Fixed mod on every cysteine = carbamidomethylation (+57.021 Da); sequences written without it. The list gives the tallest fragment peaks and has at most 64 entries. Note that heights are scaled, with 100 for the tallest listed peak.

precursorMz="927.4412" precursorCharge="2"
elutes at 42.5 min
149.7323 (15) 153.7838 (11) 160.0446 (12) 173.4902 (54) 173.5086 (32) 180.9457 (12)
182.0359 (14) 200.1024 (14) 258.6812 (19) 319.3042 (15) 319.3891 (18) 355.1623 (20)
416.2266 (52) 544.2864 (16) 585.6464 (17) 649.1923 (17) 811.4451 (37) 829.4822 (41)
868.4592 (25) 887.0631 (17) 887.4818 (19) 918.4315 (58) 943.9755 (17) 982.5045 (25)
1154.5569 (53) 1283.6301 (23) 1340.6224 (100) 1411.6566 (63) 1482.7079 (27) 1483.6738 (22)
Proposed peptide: QATAAAGEGDNGPGLQGPSR (prob. 99%)
Formula: C74H120N26O30; Precursor mass error: +0.8 ppm; Explained intensity: 57%; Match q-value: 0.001; Organism: Homo sapiens; Measured neutral mass: 1852.868 Da
Marked peaks: 1340.6224 [y14], 1411.6566 [y15], 918.4315 [p-H2O²⁺], 1154.5569 [y12], 416.2266 [y4], 811.4451 [y8], 1482.7079 [y16], 868.4592 [y9], 982.5045 [y10], 355.1623 [b4-NH3], 544.2864 [y5], 200.1024 [b2]

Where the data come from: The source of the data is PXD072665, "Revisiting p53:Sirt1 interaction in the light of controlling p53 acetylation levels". The sample derives from Homo sapiens. Conditions of this sample: material: recombinant acetylated p53 with Sirt1; genotype: p53 wild type (tetrameric), acetylated by p300; treatment: Sirt1 deacetylation with NAD+; time: 0 min after Sirt1 addition; extract: ArgC digest. Fragmentation by HCD.